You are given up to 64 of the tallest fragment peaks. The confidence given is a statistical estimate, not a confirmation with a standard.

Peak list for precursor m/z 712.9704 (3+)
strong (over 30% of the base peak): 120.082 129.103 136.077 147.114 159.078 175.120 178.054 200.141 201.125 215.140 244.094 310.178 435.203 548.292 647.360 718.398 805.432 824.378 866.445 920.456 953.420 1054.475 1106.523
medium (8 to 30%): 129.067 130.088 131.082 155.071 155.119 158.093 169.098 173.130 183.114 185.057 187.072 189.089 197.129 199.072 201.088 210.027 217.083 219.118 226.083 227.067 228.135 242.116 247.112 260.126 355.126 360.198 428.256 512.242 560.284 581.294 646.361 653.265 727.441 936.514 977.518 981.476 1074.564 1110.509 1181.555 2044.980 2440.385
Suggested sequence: SEQDQAENEGEDSAVLMER
Confidence: 99%
Chemical formula: C83H133N25O39S
Error: -0.9 ppm
Bond coverage: 9 of 18
Annotation: {"158.093": "y1-NH3", "175.120": "y1", "189.089": "a2", "199.072": "b2-H2O", "217.083": "b2", "435.203": "y3", "548.292": "y4", "647.360": "y5", "718.398": "y6", "805.432": "y7", "920.456": "y8", "1106.523": "y10"}

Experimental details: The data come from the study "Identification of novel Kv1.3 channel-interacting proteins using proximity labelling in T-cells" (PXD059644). Sample from Homo sapiens. Recorded for this sample: strain: Jurkat clone E6-1; material: cells; medium: RPMI-1640 with 10% FBS. The proteins had been digested by trypsin. Mass spectrometer used: Q Exactive. Note that fragments of known charge are reported as if singly charged.